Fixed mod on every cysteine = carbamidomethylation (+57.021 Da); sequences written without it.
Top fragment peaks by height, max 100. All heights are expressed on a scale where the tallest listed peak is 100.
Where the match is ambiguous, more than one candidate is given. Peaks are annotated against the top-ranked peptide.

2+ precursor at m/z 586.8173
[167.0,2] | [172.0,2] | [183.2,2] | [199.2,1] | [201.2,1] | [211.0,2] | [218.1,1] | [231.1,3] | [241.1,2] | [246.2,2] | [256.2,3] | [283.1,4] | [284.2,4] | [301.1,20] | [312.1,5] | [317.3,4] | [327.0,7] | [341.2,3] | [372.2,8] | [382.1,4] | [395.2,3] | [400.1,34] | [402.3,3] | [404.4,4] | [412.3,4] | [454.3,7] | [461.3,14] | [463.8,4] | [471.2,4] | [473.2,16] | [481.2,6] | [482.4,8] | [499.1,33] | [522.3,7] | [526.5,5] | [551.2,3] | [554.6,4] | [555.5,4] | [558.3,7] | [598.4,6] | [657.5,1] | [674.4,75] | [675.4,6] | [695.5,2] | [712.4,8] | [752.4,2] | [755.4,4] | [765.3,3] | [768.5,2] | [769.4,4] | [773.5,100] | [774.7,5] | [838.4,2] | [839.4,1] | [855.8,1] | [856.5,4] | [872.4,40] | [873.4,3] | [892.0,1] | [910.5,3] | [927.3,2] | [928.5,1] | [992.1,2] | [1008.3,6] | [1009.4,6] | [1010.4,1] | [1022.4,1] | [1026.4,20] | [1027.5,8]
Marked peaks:
- 317.3: y3
- 404.4: y4
- 461.3: y5
- 674.4: y7
- 773.5: y8
- 872.4: y9
- 301.1: b3
- 400.1: b4
- 499.1: b5
- 598.4: b6
- 712.4: b7
- 769.4: b8
- 856.5: b9
- 1026.4: b11
- 558.3: y6-NH3
- 755.4: y8-H2O
- 283.1: b3-H2O
- 284.2: b3-NH3
- 382.1: b4-H2O
- 481.2: b5-H2O
- 482.4: b5-NH3
- 910.5: b10-NH3
- 372.2: a4
- 471.2: a5
- 675.4: y7 13C
- 873.4: y9 13C
- 1027.5: b11 13C
Peptide: DGQVVVNGSAVK
Estimated probability: 99%
PTMs: none | Elemental formula: C49H85N15O18 | Theoretical neutral mass: 1171.6197 Da | Explained intensity: 76% | Species: Bacillus subtilis | Residues whose order the peaks leave open: D1-Q3, A10-V11

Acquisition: Species of origin: Bacillus subtilis subsp. subtilis str. 168. Sample details: strain: 168; material: cells; medium: LB; extract: anti-FLAG affinity pull-down, in-gel tryptic digest. The proteins underwent trypsin digestion. Measurements were performed with Q Exactive Plus as the instrument. Fragments were measured at unit resolution, so match them within 0.5 m/z.